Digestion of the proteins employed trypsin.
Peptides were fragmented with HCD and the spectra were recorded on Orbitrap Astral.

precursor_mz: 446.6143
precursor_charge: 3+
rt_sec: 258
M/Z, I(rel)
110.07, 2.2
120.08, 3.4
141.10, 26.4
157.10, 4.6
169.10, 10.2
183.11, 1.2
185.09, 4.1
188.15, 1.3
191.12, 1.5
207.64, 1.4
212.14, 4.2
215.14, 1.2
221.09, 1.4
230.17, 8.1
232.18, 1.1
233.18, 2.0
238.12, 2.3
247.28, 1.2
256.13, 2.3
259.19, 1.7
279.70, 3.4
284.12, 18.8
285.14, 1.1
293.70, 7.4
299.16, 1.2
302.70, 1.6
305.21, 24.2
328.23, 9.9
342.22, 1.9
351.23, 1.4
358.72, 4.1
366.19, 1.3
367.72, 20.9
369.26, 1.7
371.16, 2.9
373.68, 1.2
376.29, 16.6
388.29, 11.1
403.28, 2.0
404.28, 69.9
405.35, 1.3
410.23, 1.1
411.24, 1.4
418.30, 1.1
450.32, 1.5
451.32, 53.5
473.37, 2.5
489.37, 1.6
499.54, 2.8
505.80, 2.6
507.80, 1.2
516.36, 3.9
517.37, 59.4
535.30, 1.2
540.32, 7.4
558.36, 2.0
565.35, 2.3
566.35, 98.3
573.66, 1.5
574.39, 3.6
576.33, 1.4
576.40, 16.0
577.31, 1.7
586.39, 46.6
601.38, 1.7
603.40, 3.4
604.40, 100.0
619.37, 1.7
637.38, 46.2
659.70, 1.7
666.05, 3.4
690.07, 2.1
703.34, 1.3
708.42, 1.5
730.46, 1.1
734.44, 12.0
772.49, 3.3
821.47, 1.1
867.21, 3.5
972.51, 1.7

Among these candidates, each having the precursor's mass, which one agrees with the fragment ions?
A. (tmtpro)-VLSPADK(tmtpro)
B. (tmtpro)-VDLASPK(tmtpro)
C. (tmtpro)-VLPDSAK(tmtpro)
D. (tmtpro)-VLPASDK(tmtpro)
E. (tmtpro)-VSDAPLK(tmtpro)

A: (tmtpro)-VLSPADK(tmtpro). The number of matched b and y ions is 11 for A, 2 for B, 5 for C, 7 for D and 2 for E.

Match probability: 99%
Fragment matches: {"141.10": "int PA-CO", "157.10": "int SP-CO", "169.10": "int PA", "185.09": "int SP", "238.12": "int SPA-H2O", "256.13": "int SPA", "284.12": "int PAD", "305.21": "whole tag", "358.72": "y4-H2O++", "367.72": "y4++", "371.16": "int SPAD", "376.29": "a1", "404.28": "b1", "411.24": "y5++", "451.32": "y1", "489.37": "a2", "517.37": "b2", "566.35": "y2", "576.40": "a3", "586.39": "b3-H2O", "604.40": "b3", "619.37": "y3-H2O", "637.38": "y3", "734.44": "y4", "772.49": "b5", "821.47": "y5"}